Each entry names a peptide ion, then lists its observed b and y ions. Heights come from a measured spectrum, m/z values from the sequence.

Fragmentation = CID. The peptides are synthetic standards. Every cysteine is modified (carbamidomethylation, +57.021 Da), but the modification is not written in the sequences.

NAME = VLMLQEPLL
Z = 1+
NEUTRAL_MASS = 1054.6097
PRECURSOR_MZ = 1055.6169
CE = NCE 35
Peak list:
> (342.2387,7) = y3
> (344.2002,3) = b3
> (457.2843,4) = b4
> (471.2813,7) = y4
> (585.3429,8) = b5
> (599.3399,7) = y5
> (712.4240,10) = y6
> (714.3855,100) = b6
> (811.4382,12) = b7
> (843.4645,12) = y7
> (924.5223,65) = b8

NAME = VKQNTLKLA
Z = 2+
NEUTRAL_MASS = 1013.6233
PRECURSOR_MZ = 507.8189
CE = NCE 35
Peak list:
> (203.1390,10) = y2
> (228.1707,13) = b2
> (286.1635,13) = b5++
> (331.2340,10) = y3
> (342.7056,4) = b6++
> (356.2292,5) = b3
> (394.2372,4) = y7++
> (406.7531,19) = b7++
> (444.3181,15) = y4
> (458.2847,15) = y8++
> (463.2951,100) = b8++
> (470.2722,7) = b4
> (545.3657,1) = y5
> (571.3198,3) = b5
> (659.4086,9) = y6
> (684.4039,24) = b6
> (787.4672,22) = y7
> (812.4988,19) = b7

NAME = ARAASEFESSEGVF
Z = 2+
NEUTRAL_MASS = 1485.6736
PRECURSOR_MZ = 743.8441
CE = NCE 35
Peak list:
> (370.2197,1) = b4
> (451.2187,1) = y4
> (457.2518,1) = b5
> (538.2507,2) = y5
> (583.2596,2) = b11++
> (586.2944,5) = b6
> (611.7704,23) = b12++
> (625.2828,13) = y6
> (661.3046,100) = b13++
> (733.3628,3) = b7
> (754.3254,1) = y7
> (862.4053,12) = b8
> (901.3938,3) = y8
> (949.4374,6) = b9
> (1036.4694,5) = b10
> (1165.5120,9) = b11
> (1222.5334,9) = b12
> (1321.6019,3) = b13

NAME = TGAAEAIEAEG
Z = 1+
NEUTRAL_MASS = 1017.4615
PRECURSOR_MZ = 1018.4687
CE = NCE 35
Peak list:
> (501.2303,6) = b6
> (589.2828,2) = y6
> (614.3144,17) = b7
> (718.3254,2) = y7
> (743.3570,24) = b8
> (789.3625,2) = y8
> (814.3941,46) = b9
> (943.4367,100) = b10

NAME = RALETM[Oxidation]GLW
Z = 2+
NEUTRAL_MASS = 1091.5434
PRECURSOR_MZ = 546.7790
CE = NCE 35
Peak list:
> (205.0972,35) = y1
> (318.1812,3) = y2
> (341.2296,3) = b3
> (375.2027,3) = y3
> (388.1920,4) = b7++
> (444.7340,18) = b8++
> (470.2722,8) = b4
> (522.2381,3) = y4
> (571.3198,3) = b5
> (623.2858,6) = y5
> (718.3552,7) = b6
> (752.3284,2) = y6
> (775.3767,9) = b7
> (888.4608,100) = b8

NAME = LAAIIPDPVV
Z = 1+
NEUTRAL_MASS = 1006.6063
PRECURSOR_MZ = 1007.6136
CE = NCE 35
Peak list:
> (314.2074,11) = y3
> (369.2496,5) = b4
> (429.2344,1) = y4
> (482.3337,11) = b5
> (526.2871,100) = y5
> (579.3865,1) = b6
> (639.3712,9) = y6
> (694.4134,8) = b7
> (752.4553,3) = y7
> (791.4662,1) = b8
> (823.4924,4) = y8
> (890.5346,23) = b9

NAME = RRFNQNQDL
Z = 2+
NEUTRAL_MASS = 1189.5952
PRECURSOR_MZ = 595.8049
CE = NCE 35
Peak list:
> (408.7148,2) = b6++
> (472.7441,6) = b7++
> (530.2576,100) = b8++
> (574.3209,2) = b4

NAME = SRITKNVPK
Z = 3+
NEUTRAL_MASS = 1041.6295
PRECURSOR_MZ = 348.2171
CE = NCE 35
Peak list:
> (147.1128,12) = y1
> (172.1206,9) = y3++
> (229.6397,6) = b4++
> (244.1656,32) = y2
> (293.1896,22) = y5++
> (343.2340,100) = y3
> (357.2245,11) = b3
> (400.2554,29) = y7++
> (448.7693,20) = b8++
> (457.2769,50) = y4
> (458.2722,57) = b4
> (478.3060,3) = y8++
> (585.3719,9) = y5
> (586.3671,15) = b5